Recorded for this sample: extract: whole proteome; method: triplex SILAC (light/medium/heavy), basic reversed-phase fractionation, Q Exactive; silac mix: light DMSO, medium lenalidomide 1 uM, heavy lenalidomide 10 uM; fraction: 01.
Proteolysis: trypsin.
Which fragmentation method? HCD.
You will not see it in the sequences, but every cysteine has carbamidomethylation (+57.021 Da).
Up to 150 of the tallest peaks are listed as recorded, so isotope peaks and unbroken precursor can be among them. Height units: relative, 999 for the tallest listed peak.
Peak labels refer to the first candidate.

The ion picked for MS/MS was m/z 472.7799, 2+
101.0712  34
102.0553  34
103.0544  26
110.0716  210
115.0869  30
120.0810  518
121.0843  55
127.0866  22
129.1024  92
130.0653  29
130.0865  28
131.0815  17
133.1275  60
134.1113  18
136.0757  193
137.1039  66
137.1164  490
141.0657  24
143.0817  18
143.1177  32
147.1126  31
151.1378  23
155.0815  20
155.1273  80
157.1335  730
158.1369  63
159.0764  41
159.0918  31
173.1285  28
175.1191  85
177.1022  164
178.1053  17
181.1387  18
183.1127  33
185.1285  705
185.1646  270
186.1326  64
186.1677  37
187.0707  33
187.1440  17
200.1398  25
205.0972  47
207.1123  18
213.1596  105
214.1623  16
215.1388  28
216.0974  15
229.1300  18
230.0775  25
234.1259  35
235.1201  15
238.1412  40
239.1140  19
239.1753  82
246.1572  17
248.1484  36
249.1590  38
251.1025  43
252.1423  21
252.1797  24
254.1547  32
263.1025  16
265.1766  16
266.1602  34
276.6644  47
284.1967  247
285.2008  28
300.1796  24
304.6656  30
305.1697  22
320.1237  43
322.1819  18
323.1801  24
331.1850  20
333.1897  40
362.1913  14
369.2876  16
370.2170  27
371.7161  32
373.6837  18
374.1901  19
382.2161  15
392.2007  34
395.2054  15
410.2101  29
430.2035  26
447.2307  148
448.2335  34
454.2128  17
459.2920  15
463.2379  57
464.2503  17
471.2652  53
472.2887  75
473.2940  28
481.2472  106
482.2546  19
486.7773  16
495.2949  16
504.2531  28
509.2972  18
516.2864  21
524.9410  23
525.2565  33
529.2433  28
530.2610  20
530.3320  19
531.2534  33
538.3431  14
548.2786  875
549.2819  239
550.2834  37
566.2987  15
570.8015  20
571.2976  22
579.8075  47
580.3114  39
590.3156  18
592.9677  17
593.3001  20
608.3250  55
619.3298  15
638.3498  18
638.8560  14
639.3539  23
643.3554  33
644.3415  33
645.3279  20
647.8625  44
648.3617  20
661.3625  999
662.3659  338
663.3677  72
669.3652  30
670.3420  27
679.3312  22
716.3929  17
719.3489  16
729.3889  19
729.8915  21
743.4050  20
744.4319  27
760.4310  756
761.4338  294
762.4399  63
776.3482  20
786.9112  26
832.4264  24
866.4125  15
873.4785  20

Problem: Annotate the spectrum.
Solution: 175.1191 y1 +R, 246.1572 y2 +A, 333.1897 y3 +S, 447.2307 y4 +N, 548.2786 y5 +T, 661.3625 y6 +I, 331.1850 y6++, 760.4310 y7 +V, 185.1285 b2 +AL, 284.1967 b3 +V, 229.1300 y2-NH3, 430.2035 y4-NH3, 531.2534 y5-NH3, 643.3554 y6-H2O, 644.3415 y6-NH3, 322.1819 y6-H2O++, 743.4050 y7-NH3, 371.7161 y7-H2O++, 157.1335 a2, 131.0815 internal SA-CO, 141.0657 internal SA-H2O, 159.0764 internal SA, 185.1646 internal LV-CO, 187.1440 internal IT-CO, 213.1596 internal LV, 215.1388 internal IT, 216.0974 internal TN, 158.1369 a2 M+1, 186.1326 b2 M+1, 186.1677 internal LV-CO M+1, 214.1623 internal LV M+1, 285.2008 b3 M+1, 448.2335 y4 M+1, 549.2819 y5 M+1, 550.2834 y5 M+2, 662.3659 y6 M+1, 663.3677 y6 M+2, 761.4338 y7 M+1, 762.4399 y7 M+2

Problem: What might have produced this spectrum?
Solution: ALVITNSAR (99%)

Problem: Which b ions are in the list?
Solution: b2 and b3.

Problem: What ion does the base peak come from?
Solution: The ion at m/z 661.3625 is y6, corresponding to the last 6 residues (ITNSAR), charge 1+.